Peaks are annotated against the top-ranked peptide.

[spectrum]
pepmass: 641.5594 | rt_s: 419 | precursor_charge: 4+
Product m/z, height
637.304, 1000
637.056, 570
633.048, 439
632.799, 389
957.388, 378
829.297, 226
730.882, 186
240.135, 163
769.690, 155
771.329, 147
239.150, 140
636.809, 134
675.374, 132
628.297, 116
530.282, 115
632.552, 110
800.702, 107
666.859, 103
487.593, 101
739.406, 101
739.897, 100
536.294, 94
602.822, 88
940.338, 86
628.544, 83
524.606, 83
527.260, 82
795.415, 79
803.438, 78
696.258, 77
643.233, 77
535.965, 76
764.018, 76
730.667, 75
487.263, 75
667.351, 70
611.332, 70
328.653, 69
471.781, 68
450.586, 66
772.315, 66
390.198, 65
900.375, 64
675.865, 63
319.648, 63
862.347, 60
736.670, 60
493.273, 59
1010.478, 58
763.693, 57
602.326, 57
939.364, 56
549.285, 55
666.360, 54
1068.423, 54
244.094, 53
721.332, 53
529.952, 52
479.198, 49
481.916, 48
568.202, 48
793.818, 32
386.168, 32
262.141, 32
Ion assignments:
b2-H2O	239.150
b2-NH3	240.135
y2	262.141
y5-H2O^2	319.648
y5^2	328.653
y6^2	386.168
y3	390.198
b11^3	450.586
y8^2	479.198
b12^3	493.273
y4	527.260
b10-H2O^2	602.326
b10-NH3^2	602.822
b10^2	611.332
prec-H2O^4	636.809
prec-NH3^4	637.056
prec-NH3^4 M+1	637.304
b11-H2O^2	666.360
b11-NH3^2	666.859
b11^2	675.374
b12-NH3^2	730.882
y6	771.329
y7	900.375
y8-H2O	939.364
y8	957.388
y9-NH3	1068.423
Proposed peptide: QKVEKVKHEDQQQGEDEHQDK as its M+1 isotope
How sure: 0.40
Lower-ranked matches: QKVEKVKHEDQQQ(deam)GEDEHQDK (confidence 0.15); QKVEKVKHEDQQ(deam)QGEDEHQDK (confidence 0.15); QKVEKVKHEDQ(deam)QQGEDEHQDK (confidence 0.15)
From protein: Beta-casein (CSN2, P05814); Residues: 34-54; Species: Homo sapiens

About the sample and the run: Sampled organism(s): Homo sapiens. The sample: material: breast milk. Cleaved with trypsin. Tandem mass spectra were obtained by HCD.